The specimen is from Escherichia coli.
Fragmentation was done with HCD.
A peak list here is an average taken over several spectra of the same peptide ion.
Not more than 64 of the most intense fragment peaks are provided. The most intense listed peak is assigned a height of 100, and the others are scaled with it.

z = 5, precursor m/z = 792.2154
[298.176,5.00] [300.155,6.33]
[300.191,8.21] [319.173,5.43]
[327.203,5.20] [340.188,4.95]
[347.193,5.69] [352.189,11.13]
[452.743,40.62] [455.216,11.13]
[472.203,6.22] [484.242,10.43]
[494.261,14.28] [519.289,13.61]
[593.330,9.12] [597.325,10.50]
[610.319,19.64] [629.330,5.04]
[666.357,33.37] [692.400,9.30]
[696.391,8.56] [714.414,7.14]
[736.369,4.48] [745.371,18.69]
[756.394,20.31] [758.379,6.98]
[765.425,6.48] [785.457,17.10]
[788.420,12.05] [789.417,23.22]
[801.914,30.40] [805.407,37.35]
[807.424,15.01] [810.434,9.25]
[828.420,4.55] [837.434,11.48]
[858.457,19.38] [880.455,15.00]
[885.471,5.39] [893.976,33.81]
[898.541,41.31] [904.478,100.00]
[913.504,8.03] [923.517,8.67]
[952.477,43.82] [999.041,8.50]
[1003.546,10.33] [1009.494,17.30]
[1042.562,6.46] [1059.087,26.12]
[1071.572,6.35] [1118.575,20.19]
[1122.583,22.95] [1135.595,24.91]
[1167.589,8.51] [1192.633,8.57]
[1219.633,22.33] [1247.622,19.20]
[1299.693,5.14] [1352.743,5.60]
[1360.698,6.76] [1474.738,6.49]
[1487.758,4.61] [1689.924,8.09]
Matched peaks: 347.193 (y3 +AEK), 494.261 (y4 +F), 593.330 (y5 +V), 692.400 (y6 +V), 807.424 (y7 +D), 904.478 (y8 +P), 452.743 (y8 2+), 1003.546 (y9 +V), 1118.575 (y10 +D), 1071.572 (y30 3+), 300.191 (b3 +SLV), 745.371 (b7), 1247.622 (b12), 1360.698 (b13 +I), 801.914 (b15 2+ +EI), 858.457 (b16 2+ +I), 893.976 (b17 2+ +A), 999.041 (b19 2+ +PL), 1042.562 (b20 2+ +S), 1135.595 (b22 2+ +GE), 789.417 (y7-H2O), 484.242 (b5-H2O), 736.369 (b14-H2O 2+), 1219.633 (a12), 298.176 (internal PLS), 300.155 (internal GEI), 597.325 (internal PLSGEI), 629.330 (internal PDVVFA)
Proposed sequence: SLVSDDKKDTGTIEIIAPLSGEIVN(deam)IEDVPDVVFAEK
Match probability: 0.99
Modifications: deamidation on N25
Chemical formula: C175H286N40O63
Explained intensity: 50%
Backbone bonds with an ion: 18 of 36
Protein: PTS system glucose-specific EIIA component (crr, P69783)
Residues: 9-45